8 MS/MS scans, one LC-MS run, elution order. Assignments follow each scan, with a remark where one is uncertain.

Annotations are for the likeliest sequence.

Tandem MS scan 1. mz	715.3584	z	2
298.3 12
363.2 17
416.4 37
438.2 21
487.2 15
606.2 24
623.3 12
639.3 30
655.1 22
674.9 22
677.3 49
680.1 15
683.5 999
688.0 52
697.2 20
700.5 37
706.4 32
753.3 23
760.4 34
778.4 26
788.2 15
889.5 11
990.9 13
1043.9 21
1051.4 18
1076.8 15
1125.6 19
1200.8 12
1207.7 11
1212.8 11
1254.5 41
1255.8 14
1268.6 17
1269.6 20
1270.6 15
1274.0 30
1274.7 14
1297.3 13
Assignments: b3 606.2; b4 677.3; prec-H2O++ 706.4; y7 753.3; b5-H2O 760.4; b5 778.4
Ranked matches:
1. [TMTpro]-ATEATAM[Oxidation]AMGR | 55%
2. [TMTpro]-ATEATAMAM[Oxidation]GR | 30%
From protein: Transcriptional repressor p66-alpha (GATAD2A, Q86YP4)

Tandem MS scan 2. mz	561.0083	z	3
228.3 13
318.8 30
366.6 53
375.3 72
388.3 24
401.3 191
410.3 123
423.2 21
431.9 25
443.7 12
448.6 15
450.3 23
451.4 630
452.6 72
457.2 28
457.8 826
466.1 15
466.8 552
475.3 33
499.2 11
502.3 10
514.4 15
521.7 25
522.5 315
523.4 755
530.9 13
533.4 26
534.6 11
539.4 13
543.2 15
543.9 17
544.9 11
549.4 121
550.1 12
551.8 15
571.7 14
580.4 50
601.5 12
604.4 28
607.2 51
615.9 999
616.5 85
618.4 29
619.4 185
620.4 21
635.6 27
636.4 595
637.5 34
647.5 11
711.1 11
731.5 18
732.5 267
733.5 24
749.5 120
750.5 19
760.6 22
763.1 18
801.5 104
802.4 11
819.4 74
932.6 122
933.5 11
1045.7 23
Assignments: y3++ 318.8; y4++ 375.3; b5-H2O++ 401.3; b5++ 410.3; y5++ 431.9; y1 451.4; b6-H2O++ 457.8; b6++ 466.8; y6++ 475.3; y2 522.5; b7++ 523.4; b2 533.4; b8++ 580.4; b3 604.4; b9++ 615.9; y3-H2O 618.4; y3-NH3 619.4; y3-NH3 isotope 620.4; y3 636.4; y3 isotope 637.5; b4 732.5; b4 isotope 733.5; y4 749.5; y4 isotope 750.5; b5-H2O 801.5; b5 819.4; b6 932.6; b6 isotope 933.5; b7 1045.7
Ranked matches:
1. [TMTpro]-EVAQSLLNAK[TMTpro] | 99%
Formula: C62[13C]14H131N15[15N]4O22
From protein: Kinetochore protein Spc24 (SPC24, Q8NBT2)
Stretches of unproven order: E1-V2

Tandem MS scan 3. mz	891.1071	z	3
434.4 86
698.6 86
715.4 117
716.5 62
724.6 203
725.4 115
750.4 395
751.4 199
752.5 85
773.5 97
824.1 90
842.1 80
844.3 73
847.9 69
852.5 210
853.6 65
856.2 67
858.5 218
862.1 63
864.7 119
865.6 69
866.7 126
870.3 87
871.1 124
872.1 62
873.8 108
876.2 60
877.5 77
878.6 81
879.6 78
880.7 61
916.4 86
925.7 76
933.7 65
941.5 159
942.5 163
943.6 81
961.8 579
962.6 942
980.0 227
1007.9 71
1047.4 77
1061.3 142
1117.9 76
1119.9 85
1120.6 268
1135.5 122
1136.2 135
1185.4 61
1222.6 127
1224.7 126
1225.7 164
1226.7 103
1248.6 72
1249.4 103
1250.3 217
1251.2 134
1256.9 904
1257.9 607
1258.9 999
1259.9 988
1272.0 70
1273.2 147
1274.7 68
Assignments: b1 434.4; y5 715.4; y5 isotope 716.5; b12++ 724.6; b5 750.4; b5 isotope 751.4; y7 941.5; y16++ 961.8; y20++ 1119.9; y9 1224.7; b20++ 1249.4
Ranked matches:
1. [TMTpro]-EGSGDGGRAELNPWPEYIYTR | 90%
Formula: C112[13C]7H176N30[15N]2O38
From protein: Threonine--tRNA ligase 1, cytoplasmic (TARS1, P26639)
Stretches of unproven order: G2-D5, G6-N12, P13-W14, P15-E16, Y17-T20

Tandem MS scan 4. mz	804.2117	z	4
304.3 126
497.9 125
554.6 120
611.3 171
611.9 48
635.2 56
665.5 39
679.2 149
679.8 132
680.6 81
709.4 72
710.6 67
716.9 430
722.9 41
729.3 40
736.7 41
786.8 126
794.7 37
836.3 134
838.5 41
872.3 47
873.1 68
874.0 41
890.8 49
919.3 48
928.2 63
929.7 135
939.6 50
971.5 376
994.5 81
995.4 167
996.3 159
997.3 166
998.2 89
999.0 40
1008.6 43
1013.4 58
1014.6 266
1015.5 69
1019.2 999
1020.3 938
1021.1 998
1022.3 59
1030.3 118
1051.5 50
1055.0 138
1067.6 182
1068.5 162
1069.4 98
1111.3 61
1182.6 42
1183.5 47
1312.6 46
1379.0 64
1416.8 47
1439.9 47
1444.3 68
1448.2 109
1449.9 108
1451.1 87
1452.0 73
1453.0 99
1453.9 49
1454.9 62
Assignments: y2 304.3; b4++ 497.9; b5++ 554.6; b6++ 611.3; y13+++ 665.5; b7++ 679.8; y5 709.4; b11+++ 716.9; y6 838.5; y7 939.6; b4 994.5; y13++ 997.3; y8 1067.6; y9 1182.6; b8-H2O 1453.0
Ranked matches:
1. [TMTpro]-GTK[TMTpro]VILHLK[TMTpro]EDQTEYLEER | 99%
Formula: C125[13C]21H240N30[15N]6O43
Stretches of unproven order: G1-V4, L8-E10, Y15-E17, E18-R19

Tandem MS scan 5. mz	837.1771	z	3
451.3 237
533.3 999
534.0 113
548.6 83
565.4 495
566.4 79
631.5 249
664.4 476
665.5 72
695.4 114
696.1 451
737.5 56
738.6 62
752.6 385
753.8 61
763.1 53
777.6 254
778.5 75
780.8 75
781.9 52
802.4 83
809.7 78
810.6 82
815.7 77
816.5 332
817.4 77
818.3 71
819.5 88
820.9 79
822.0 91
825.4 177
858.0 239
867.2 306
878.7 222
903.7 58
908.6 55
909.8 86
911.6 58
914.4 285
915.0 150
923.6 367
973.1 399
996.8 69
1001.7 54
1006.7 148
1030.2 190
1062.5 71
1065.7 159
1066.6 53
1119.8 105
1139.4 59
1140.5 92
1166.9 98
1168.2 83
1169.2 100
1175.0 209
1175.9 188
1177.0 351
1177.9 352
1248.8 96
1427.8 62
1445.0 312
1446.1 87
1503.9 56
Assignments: y1 451.3; b4++ 533.3; y2 565.4; y2 isotope 566.4; b6++ 631.5; y3 664.4; b7++ 696.1; b8++ 752.6; y4 777.6; y4 isotope 778.5; y11++ 780.8; b9++ 816.5; b10-H2O++ 858.0; b10++ 867.2; y5 878.7; b11++ 923.6; b12++ 973.1; y12++ 996.8; y6 1006.7; b13++ 1030.2; b4 1065.7; b4 isotope 1066.6; y7 1119.8; y8 1248.8; y10 1445.0; y10 isotope 1446.1; b8 1503.9
Ranked matches:
1. [TMTpro]-NVK[TMTpro]DPVEIQTLVNK[TMTpro] | 99%
Formula: C94[13C]21H196N22[15N]6O32
From protein: LYR motif-containing protein 4 (LYRM4, Q9HD34)
Stretches of unproven order: N1-V2, P5-V6

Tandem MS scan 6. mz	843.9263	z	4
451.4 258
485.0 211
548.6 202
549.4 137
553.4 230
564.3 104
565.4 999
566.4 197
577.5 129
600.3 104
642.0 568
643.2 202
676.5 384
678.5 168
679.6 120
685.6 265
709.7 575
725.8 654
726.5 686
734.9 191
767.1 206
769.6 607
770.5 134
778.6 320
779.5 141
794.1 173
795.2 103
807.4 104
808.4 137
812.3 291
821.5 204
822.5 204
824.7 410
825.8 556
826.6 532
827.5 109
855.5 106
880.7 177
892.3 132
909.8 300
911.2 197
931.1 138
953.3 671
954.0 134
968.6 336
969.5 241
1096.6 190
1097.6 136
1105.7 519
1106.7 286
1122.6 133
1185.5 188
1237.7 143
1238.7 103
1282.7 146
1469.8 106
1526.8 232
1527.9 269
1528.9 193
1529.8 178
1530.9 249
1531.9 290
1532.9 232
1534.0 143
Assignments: y1 451.4; y7++ 553.4; y2 565.4; y2 isotope 566.4; b8++ 642.0; y3 678.5; y10++ 709.7; b3 726.5; y11++ 767.1; b11++ 778.6; y12++ 824.7; b4 855.5; y5 880.7; y14++ 909.8; y15++ 953.3; b5 968.6; b5 isotope 969.5; b6 1096.6; b6 isotope 1097.6; y7 1105.7; y7 isotope 1106.7; b8 1282.7; y11 1532.9; y11 isotope 1534.0
Ranked matches:
1. [TMTpro]-C[Carbamidomethyl]FNEIQGESVSLGDDPSQPQTTINK[TMTpro] | 99%
Formula: C131[13C]14H232N34[15N]4O51S
From protein: Histone acetyltransferase p300 (EP300, Q09472)
Stretches of unproven order: C1-N3, G7-E8, S9-V10, L12-G13, P16-Q18, P19-Q20

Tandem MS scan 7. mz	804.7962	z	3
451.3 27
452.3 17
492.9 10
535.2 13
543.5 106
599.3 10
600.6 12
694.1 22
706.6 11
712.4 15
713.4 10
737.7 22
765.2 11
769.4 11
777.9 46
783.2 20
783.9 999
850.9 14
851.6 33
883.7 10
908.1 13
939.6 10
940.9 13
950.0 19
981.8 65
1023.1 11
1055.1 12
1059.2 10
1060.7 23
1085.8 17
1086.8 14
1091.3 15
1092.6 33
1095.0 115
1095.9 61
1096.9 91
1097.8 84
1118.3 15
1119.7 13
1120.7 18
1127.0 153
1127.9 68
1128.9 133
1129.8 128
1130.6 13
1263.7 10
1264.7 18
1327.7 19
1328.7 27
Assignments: y1 451.3; y4++ 543.5; y6++ 694.1; y7++ 737.7
Ranked matches:
1. [TMTpro]-M[Oxidation]FIGGLSWDTTK[TMTpro]K[TMTpro] | 90%
Formula: C92[13C]21H181N19[15N]6O29S
From protein: Heterogeneous nuclear ribonucleoprotein D0 (HNRNPD, Q14103)
Stretches of unproven order: M1-L6, W8-D9, T10-K12

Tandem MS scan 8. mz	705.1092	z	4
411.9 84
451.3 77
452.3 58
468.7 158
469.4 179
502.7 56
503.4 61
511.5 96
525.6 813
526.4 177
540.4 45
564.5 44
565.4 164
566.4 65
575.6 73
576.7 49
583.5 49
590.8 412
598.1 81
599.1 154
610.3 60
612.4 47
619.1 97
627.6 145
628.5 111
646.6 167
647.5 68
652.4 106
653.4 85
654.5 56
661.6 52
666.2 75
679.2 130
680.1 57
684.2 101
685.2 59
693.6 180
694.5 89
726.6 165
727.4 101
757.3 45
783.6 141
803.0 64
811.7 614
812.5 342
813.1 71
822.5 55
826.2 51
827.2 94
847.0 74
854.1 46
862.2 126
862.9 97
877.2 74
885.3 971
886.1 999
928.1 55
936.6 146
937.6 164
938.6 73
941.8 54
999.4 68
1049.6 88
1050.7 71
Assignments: y1 451.3; b6++ 525.6; y2 or b2 565.4; y7++ 598.1; y8++ 646.6; b9++ 684.2; b3 693.6; b3 isotope 694.5; y9++ 726.6; y11++ 811.7; b11++ 812.5; b4 822.5; y12++ 885.3; b5 936.6; b6 1049.6; b6 isotope 1050.7
Ranked matches:
1. [TMTpro]-FIQENIFGIC[Carbamidomethyl]PHM[Oxidation]TEDNK[TMTpro] | 99%
Formula: C112[13C]14H195N27[15N]4O37S2
From protein: Protein disulfide-isomerase A3 (PDIA3, P30101)
Stretches of unproven order: F1-Q3, G8-I9, H12-N17

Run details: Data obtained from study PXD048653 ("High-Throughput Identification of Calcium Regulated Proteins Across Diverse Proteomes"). The sample under study is from Homo sapiens. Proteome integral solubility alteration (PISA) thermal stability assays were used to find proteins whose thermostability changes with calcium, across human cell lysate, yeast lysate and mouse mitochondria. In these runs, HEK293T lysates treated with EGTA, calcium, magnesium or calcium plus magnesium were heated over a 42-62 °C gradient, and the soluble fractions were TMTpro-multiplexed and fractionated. Digestion was done with trypsin. Run on Orbitrap Eclipse, fragmented with CID. Fragment masses are of low resolution, good to about 0.5 m/z.